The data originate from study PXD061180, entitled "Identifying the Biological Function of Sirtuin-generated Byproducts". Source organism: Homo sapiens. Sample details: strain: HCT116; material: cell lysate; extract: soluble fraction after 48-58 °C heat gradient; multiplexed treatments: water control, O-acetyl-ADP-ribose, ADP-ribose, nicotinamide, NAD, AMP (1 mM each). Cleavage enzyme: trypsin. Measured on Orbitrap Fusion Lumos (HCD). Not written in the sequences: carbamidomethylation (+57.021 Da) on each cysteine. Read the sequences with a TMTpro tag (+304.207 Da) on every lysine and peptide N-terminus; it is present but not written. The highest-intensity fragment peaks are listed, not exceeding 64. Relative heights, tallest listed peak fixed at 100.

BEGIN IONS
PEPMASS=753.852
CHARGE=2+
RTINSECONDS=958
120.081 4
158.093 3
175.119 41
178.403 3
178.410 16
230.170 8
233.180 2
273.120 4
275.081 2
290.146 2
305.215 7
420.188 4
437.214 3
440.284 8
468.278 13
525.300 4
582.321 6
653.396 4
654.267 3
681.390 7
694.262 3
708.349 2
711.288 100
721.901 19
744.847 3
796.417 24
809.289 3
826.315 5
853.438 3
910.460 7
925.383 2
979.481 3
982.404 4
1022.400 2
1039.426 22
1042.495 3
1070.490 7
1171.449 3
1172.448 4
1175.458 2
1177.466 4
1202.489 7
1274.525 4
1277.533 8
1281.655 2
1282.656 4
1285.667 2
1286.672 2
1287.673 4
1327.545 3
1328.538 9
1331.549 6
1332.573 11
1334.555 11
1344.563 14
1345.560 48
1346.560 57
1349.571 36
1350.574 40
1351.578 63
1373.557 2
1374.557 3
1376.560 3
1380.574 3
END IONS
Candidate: YGGVDGGCFDR, 0.99
Molecular formula: C58[13C]7H96N16[15N]2O21S
Species: Homo sapiens
Measured neutral mass: 1505.689 Da
Residues the ladder does not order: none
Annotated peaks:
imm(F)	120.081
y1-17	158.093
y1	175.119
y2-17	273.120
internal GGC	275.081
y2	290.146
intact tag	305.215
y3-17	420.188
y3	437.214
a1	440.284
b1	468.278
b2	525.300
b3	582.321
a4	653.396
y5	654.267
b4	681.390
y6-17	694.262
y6	711.288
precursor-18^2	744.847
b5	796.417
y7-17	809.289
y7	826.315
b6	853.438
b7	910.460
y8	925.383
y9	982.404
y10-17	1022.400
y10	1039.426
a8	1042.495
b8	1070.490
b10	1332.573